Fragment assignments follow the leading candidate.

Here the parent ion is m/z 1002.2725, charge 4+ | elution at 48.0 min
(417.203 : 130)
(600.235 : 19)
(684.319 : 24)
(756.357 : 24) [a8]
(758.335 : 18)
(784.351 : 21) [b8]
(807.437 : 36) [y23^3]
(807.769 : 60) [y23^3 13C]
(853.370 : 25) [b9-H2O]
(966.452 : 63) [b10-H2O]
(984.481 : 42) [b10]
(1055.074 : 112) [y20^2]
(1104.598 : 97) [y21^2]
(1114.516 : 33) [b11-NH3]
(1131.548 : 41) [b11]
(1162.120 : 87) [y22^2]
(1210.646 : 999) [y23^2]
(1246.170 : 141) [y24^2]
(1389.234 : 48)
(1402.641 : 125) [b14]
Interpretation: ASENGPDLSIFVGDLAPDVSDAVLLETFAGRYPSVKGAK (prob. 60%) / anything else (prob. 40%)
Neutral mass: 4005.061 Da

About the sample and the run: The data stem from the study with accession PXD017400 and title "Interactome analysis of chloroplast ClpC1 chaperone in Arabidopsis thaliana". Origin (species): Arabidopsis thaliana. Sample conditions: material: rosette leaf, StrepTactin affinity eluate. The digesting enzyme was trypsin. The experiment used Q Exactive as its mass spectrometer.